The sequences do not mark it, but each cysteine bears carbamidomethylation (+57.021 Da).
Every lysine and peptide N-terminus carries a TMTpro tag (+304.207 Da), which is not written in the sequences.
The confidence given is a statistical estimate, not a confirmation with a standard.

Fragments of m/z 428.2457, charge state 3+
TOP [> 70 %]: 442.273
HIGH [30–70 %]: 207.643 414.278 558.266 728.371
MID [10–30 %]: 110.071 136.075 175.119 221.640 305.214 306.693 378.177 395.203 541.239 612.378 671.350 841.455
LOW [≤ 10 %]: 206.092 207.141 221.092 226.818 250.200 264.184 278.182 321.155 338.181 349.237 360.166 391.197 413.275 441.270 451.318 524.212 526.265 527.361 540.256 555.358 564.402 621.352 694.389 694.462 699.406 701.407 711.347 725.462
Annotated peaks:
110.071: imm(H)
136.075: imm(Y)
175.119: y1
221.092: YG internal
221.640: b1(2+)
278.182: b2(2+)
305.214: cleaved tag
306.693: b3(2+)
321.155: y2-NH3
338.181: y2
378.177: y3-NH3
391.197: GIYG internal
395.203: y3
414.278: a1
442.273: b1
527.361: a2
540.256: y4-H2O
541.239: y4-NH3
555.358: b2
558.266: y4
612.378: b3
671.350: y5
711.347: y6-NH3
725.462: b4
728.371: y6
841.455: y7
Peptide call: HLGIYGYR (99%)
Modified residues: only the fixed ones
Precursor error: -0.1 ppm
Observed mass: 1281.715 Da
Residues the ladder does not order: none

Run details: The protein sample was treated with trypsin for digestion. Tandem mass spectra were obtained on Orbitrap Fusion Lumos.